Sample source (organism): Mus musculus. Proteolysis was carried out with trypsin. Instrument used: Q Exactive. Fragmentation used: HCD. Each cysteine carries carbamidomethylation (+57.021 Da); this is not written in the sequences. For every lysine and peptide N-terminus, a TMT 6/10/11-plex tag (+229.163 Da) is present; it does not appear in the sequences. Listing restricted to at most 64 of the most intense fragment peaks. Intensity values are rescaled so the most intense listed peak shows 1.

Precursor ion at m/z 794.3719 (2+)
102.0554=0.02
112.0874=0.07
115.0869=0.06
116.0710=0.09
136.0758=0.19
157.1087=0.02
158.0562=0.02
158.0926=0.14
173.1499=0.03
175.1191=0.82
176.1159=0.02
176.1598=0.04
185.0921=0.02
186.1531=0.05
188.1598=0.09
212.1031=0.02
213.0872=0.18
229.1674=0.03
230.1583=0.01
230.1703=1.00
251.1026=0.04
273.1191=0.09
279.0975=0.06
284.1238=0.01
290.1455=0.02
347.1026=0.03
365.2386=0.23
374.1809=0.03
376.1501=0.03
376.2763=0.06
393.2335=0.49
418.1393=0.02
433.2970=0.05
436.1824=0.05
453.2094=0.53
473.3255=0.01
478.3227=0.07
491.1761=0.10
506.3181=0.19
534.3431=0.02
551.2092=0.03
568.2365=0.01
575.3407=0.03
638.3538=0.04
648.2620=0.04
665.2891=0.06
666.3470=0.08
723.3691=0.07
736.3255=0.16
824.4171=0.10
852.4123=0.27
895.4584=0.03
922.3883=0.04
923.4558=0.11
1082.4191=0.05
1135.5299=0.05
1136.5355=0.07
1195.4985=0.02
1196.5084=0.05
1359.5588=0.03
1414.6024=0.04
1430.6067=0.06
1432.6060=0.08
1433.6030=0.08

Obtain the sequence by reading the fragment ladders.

Precursor m/z 794.3719 at 2+ works out to 1586.729 Da neutral mass.

The y ions, taken from the C-terminus, build up from water plus a proton (19.018):
y1 175.1191: +156.1013 = R
y2 290.1455: +115.0264 = D
y3 453.2094: +163.0639 = Y
y4 568.2365: +115.0271 = D
y5 665.2891: +97.0526 = P
y6 736.3255: +71.0364 = A
y 922.3883: +186.0628 = a gap that could be W, or A + D, or E + G
y 1082.4191: +160.0308 = C(+57.02)
y 1195.4985: +113.0794 = L/I
Delta mass, final y ion to intact peptide (MH+): 392.24 = Y with the terminal +229.16

b ions, from the N-terminus, starting at a proton (1.007):
b1 393.2335: +392.2262 = Y with the terminal +229.16
b2 506.3181: +113.0846 = L/I
b3 666.3470: +160.0289 = C(+57.02)
b4 723.3691: +57.0221 = G
b5 852.4123: +129.0432 = E
b6 923.4558: +71.0435 = A
b8 1135.5299: +212.0741 = a gap that could be D + P
Whole peptide (MH+, less water) minus the last b ion: 434.20 = an unresolved gap

Record: peptide YICGEAPDYDR, matched; mass 1586.724 Da, calculated. The masses do not tell L from I, so that choice is not read from the ladders.

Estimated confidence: firm
Ions assigned: Imm-E 102.0554, Imm-R-17 112.0874, Imm-Y 136.0758, y1-18 157.1087, y1-17 158.0926, y1 175.1191, int. PD-28 185.0921, int. PD 213.0872, intact tag 230.1703, int. DY-28 251.1026, y2-17 273.1191, int. DY 279.0975, int. APD 284.1238, y2 290.1455, int. CGE 347.1026, a1 365.2386, int. PDY 376.1501, b1 393.2335, int. CGEA 418.1393, y3-17 436.1824, y3 453.2094, a2 478.3227, int. PDYD 491.1761, b2 506.3181, y4-17 551.2092, y4 568.2365, a3 638.3538, y5-17 648.2620, y5 665.2891, b3 666.3470, b4 723.3691, y6 736.3255, a5 824.4171, b5 852.4123, a6 895.4584, y8 922.3883, b6 923.4558, y9 1082.4191, b8 1135.5299, b8 isotope 1136.5355, y10 1195.4985